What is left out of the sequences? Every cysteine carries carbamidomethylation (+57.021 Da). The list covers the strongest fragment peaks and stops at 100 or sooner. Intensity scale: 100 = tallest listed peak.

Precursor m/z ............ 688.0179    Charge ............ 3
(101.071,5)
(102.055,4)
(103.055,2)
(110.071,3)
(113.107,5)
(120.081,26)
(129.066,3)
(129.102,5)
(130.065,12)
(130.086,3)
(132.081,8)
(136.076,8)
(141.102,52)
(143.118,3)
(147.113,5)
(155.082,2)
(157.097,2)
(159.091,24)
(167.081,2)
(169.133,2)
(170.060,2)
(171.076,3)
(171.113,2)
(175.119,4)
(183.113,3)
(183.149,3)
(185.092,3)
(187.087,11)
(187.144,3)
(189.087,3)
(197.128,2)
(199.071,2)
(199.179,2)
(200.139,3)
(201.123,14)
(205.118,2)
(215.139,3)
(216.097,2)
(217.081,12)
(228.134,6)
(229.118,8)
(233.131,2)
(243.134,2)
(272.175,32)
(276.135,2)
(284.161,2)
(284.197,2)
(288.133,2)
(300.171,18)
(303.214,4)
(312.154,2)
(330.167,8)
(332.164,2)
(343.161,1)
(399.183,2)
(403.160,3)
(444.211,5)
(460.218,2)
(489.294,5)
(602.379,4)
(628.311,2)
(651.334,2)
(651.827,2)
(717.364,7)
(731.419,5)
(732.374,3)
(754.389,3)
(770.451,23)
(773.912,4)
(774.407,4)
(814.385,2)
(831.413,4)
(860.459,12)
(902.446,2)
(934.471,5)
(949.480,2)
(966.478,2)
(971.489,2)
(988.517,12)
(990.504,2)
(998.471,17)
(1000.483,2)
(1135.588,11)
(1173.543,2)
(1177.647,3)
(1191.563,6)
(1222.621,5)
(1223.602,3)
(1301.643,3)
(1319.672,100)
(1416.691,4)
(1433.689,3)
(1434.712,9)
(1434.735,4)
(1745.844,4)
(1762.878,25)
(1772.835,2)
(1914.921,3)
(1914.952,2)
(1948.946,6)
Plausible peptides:
1) IWTDLNPSFQEELWRK 99%
Modifications: none | Molecular formula: C96H140N24O27 | Error: -0.1 ppm | Explained intensity: 64% | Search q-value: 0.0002 | Species: Danio rerio | Order not fixed by the main ion series: none
Identified fragments:
mz,ion
101.07,Imm-Q
102.06,Imm-E
120.08,Imm-F
129.10,y1-H2O
130.09,y1-NH3
147.11,y1
157.10,int PS-CO
159.09,Imm-W
167.08,int PS-H2O
185.09,int PS
189.09,int TD-CO
199.07,int TD-H2O
200.14,int LN-CO
201.12,int DL-CO
215.14,int EL-CO
217.08,int TD
228.13,int LN
229.12,int DL
243.13,int EL
272.18,a2
276.14,int FQ
288.13,int WT
300.17,b2
303.21,y2
312.15,int TDL-H2O
330.17,int TDL
343.16,int DLN
403.16,int WTD
444.21,int TDLN
460.22,int PSFQ
489.29,y3
602.38,y4
651.33,y10-H2O^2
651.83,y10-NH3^2
717.36,y11^2
731.42,y5
773.91,y12^2
774.41,y12^2 iso1
831.41,y13^2
860.46,y6
966.48,y15-NH3^2
971.49,y7-NH3
988.52,y7
1135.59,y8
1222.62,y9
1301.64,y10-H2O
1319.67,y10
1416.69,y11-NH3
1745.84,y14-NH3
1762.88,y14
1948.95,y15

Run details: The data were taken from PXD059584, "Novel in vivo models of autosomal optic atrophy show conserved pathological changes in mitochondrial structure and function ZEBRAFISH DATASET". The material is from Danio rerio. The sample: material: larval heads. Protein cleavage by trypsin. The mass spectrometer was Q Exactive. These are deconvoluted peaks, so an ion of higher charge, the precursor included, can appear at its 1+ m/z.